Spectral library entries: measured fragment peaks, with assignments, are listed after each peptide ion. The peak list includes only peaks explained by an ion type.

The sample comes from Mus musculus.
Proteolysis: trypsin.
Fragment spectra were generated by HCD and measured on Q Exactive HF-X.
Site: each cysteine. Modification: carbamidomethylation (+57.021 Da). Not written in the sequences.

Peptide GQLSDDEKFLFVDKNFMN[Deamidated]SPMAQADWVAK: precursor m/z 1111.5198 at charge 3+
120.081: 18.2 = imm(F)
129.103: 40.7 = y1-H2O
147.113: 27.7 = y1
159.092: 31.3 = imm(W)
169.061: 23.1 = b2-NH3
186.088: 100.0 = b2
218.150: 30.4 = y2
299.172: 26.2 = b3
317.218: 16.0 = y3
503.301: 31.6 = y4
860.417: 20.6 = b15-NH3 2+
888.449: 19.9 = y8
942.462: 21.7 = b16 2+
1020.473: 22.9 = b9
1065.504: 36.8 = b18 2+
1100.511: 22.8 = y19 2+
1109.019: 15.9 = b19 2+
1116.554: 64.9 = y10
1133.547: 28.3 = b10
1203.589: 74.4 = y11
1280.616: 19.3 = b11
1318.609: 45.3 = y12
1449.658: 26.2 = y13
Conf.: 99%